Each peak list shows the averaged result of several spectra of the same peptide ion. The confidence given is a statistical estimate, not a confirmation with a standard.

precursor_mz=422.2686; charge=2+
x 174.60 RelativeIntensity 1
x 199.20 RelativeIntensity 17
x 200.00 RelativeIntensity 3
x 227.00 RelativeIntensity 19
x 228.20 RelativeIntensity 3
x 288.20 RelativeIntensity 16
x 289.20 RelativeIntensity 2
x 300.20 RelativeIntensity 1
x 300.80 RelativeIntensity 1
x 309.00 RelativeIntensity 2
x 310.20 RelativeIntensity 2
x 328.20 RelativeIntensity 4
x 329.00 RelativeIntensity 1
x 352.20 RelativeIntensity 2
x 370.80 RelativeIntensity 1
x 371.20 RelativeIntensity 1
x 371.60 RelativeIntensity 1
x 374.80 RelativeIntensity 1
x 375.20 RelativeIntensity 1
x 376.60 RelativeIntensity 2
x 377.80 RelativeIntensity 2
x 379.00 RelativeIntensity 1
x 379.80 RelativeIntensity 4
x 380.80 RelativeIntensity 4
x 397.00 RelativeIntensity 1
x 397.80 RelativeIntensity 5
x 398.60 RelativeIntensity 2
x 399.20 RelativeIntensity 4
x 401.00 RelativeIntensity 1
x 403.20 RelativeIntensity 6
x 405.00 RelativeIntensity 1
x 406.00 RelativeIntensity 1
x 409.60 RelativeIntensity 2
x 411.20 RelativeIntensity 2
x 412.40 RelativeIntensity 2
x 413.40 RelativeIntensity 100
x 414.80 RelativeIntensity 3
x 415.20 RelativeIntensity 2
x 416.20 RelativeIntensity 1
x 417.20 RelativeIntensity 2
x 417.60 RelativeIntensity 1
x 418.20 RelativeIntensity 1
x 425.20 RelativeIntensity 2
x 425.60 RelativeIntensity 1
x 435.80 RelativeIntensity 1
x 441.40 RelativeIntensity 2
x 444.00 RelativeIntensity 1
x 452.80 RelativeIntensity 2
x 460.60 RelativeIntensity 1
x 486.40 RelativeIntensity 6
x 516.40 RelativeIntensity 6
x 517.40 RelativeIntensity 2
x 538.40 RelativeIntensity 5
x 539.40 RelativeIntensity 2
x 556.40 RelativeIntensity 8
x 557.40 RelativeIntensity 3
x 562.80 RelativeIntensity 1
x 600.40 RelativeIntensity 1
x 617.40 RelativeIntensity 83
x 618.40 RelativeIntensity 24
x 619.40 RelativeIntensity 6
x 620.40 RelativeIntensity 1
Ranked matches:
  LITLDIR (prob. 0.90)
PTMs: none
Molecular formula: C38H70N10O11
Explained intensity: 76%
Backbone bonds with an ion: 4 of 6
Order taken from the database: I6-R7
Labelled peaks: a2+ = 199.20 | b2+ = 227.00 | y2+ = 288.20 | b3+ = 328.20 | y3+ = 403.20 | precursor-H2O++ = 413.40 | b4+ = 441.40 | y4+ = 516.40 | y4+ M+1 = 517.40 | b5-H2O+ = 538.40 | b5-H2O+ M+1 = 539.40 | b5+ = 556.40 | b5+ M+1 = 557.40 | y5+ = 617.40 | y5+ M+1 = 618.40

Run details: Organism of origin: Danio rerio. Peptides were fragmented with CID. Fragment m/z values are accurate only to about 0.5.